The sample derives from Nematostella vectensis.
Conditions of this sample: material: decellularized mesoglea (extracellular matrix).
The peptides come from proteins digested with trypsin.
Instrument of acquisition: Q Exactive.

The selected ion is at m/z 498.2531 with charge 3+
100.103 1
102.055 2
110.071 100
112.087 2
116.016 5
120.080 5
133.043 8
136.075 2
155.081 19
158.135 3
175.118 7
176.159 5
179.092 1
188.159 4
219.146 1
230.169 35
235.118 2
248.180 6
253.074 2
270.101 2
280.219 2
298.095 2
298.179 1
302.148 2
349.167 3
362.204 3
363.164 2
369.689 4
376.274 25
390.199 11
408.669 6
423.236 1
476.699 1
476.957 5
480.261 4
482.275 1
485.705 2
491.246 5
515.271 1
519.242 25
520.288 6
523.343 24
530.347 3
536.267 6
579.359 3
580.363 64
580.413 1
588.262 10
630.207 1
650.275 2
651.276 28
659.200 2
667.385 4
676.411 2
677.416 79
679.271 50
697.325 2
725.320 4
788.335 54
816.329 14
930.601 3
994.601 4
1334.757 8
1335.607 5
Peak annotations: 376.274 y1; 523.343 y2; 580.363 y3; 677.416 y4; 390.199 b1; 519.242 b2; 679.271 b3; 816.329 b4; 408.669 b4++; 485.705 b6++; 476.699 b6-H2O++; 362.204 a1; 491.246 a2; 651.276 a3; 788.335 a4; 155.081 internal-PG; 235.118 internal-HP; 270.101 internal-C[Carbamidomethyl]H-CO; 298.095 internal-C[Carbamidomethyl]H; 302.148 internal-PGF; 102.055 E immonium; 110.071 H immonium; 120.080 F immonium; 133.043 C(cam) immonium; 230.169 tag ion
Match: [TMT6plex]-C[Carbamidomethyl]EC[Carbamidomethyl]HPGFK[TMT6plex] (confidence 0.99)
Mods: a TMT 6/10/11-plex tag on the N-terminus, carbamidomethylation on C1, carbamidomethylation on C3 and a TMT 6/10/11-plex tag on K8 | Formula: C59[13C]8H103N15[15N]2O17S2 | Calculated mass: 1491.7368 Da | Precursor error: +0.4 ppm | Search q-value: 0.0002 | Protein: Uncharacterized protein (NEMVEDRAFT_v1g212, A7SBZ1) | Protein positions: 147-154 | Order not fixed by the main ion series: none